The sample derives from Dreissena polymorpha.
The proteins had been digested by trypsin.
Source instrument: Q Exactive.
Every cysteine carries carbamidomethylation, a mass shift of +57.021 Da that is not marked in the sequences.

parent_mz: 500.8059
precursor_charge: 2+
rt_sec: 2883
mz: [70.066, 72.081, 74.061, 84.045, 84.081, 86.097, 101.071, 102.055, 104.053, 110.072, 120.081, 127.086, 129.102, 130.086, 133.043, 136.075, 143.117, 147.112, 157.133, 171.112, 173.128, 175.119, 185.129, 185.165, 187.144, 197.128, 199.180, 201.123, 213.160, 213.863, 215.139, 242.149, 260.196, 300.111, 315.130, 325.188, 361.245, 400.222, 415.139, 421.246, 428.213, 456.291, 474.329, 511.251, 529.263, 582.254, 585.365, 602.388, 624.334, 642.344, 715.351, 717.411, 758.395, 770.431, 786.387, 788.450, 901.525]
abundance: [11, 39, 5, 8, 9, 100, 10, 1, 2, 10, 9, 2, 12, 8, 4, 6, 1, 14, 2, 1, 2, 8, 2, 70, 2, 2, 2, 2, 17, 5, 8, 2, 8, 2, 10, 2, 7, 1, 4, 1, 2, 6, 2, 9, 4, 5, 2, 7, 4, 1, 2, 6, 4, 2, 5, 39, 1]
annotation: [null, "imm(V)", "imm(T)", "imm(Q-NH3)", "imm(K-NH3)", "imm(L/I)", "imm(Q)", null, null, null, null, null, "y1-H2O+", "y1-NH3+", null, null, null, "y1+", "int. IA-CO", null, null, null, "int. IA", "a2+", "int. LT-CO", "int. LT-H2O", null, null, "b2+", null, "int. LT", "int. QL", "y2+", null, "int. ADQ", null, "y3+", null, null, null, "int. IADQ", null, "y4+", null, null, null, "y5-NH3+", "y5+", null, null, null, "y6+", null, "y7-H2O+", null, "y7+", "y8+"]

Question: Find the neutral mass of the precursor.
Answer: Computed: 999.597 Da. Method: (m/z − 1.00728) × 2.

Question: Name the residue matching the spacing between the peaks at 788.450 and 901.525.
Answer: The two peaks differ by 113.075; this matches leucine or isoleucine (L/I), residue mass 113.084.

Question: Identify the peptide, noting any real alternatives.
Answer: VIADQLTIK
Posterior probability: 0.99
Lower-ranked matches: none

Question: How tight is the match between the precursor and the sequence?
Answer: The error is +0.8 ppm, given a calculated m/z of 500.8055.